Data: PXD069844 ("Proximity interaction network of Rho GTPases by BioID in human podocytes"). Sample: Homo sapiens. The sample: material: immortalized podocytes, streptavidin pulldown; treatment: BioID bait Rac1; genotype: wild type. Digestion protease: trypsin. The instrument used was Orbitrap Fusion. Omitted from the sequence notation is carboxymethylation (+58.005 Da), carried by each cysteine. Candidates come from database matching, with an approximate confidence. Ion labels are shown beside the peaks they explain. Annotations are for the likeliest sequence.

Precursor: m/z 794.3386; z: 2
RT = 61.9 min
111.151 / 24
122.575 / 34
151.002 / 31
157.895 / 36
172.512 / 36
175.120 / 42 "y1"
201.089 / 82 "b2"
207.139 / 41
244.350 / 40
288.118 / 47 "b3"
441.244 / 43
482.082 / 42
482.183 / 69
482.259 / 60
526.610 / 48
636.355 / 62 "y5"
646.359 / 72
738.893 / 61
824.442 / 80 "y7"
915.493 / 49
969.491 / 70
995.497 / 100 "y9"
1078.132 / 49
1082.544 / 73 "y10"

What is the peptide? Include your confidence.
{"AESCGSGNSTGYQIR": "99%"}